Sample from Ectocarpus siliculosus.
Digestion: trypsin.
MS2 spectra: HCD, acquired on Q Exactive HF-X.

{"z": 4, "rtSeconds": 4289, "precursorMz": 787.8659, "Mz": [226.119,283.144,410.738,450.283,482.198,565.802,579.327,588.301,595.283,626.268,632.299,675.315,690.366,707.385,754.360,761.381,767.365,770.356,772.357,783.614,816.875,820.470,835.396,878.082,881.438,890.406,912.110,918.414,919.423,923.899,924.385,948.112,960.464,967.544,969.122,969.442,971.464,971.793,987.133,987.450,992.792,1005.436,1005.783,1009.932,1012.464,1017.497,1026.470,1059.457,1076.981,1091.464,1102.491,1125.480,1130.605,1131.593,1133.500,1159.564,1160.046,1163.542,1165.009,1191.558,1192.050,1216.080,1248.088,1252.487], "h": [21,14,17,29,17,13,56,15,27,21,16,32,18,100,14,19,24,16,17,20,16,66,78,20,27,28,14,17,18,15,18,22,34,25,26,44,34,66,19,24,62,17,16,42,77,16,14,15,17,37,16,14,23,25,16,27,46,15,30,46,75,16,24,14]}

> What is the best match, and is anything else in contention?
ATAGDTHLGGEDFDNRM(+15.99)VDYFLQEFKR, 99%

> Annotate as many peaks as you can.
226.119 [b3-H2O], 283.144 [b4-H2O], 410.738 [y6 2+], 450.283 [y3], 565.802 [y8 2+], 579.327 [y4], 690.366 [y5-NH3], 707.385 [y5], 767.365 [b8], 783.614 [parent-NH3 4+], 820.470 [y6], 878.082 [y21 3+], 881.438 [y13 2+], 967.544 [y7], 969.122 [y24 3+], 992.792 [y25 3+], 1009.932 [b19 2+], 1026.470 [y26 3+], 1091.464 [b20 2+], 1125.480 [b12], 1130.605 [y8], 1165.009 [b21 2+], 1191.558 [y19 2+], 1192.050 [y19 2+ isotope], 1248.088 [y20 2+]

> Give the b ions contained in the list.
b8, b12, b19, b20 and b21.

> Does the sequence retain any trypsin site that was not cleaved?
The chain stayed uncut after R16 and K26, which makes 2.